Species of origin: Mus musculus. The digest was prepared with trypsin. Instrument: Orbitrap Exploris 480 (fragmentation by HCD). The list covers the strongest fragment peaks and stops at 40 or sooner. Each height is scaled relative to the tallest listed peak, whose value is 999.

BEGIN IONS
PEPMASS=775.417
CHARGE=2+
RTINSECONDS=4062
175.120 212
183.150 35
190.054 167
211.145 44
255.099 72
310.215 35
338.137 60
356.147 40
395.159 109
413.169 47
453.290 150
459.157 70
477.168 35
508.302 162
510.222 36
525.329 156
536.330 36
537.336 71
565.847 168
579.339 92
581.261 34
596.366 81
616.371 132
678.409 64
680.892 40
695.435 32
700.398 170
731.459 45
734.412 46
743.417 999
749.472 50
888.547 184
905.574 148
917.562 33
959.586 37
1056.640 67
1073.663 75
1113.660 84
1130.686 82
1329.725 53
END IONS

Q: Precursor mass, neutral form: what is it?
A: From (m/z − 1.00728) × 2 we get 1548.819 Da.

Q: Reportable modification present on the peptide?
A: Yes, the peptide has acetylation on the N-terminus and oxidation on M1.

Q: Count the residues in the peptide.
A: It has 14 residues.

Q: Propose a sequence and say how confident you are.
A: [Acetyl]-M[Oxidation]ETGPAPLVAPPRR (0.99)

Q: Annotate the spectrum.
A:
y1	175.120
internal PL-CO	183.150
b1	190.054
internal PL	211.145
b2-CH4SO	255.099
internal PLV	310.215
b3-CH4SO	356.147
b4-CH4SO	413.169
y8^2	453.290
b4-H2O	459.157
b4	477.168
y4-NH3	508.302
b5-CH4SO	510.222
y4	525.329
y10^2	537.336
y11^2	565.847
y5-NH3	579.339
b6-CH4SO	581.261
y5	596.366
y12^2	616.371
y6-NH3	678.409
y13^2	680.892
y6	695.435
p-CH4SO^2	743.417
y8-NH3	888.547
y8	905.574
y9-NH3	959.586
y10-NH3	1056.640
y10	1073.663
y11-NH3	1113.660
y11	1130.686

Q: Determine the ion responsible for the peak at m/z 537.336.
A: m/z 537.336: y10^2, the last 10 residues (PAPLVAPPRR), charge 2+.

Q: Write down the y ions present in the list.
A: y1, y4, y5, y6, y8, y10, y11, y12 and y13.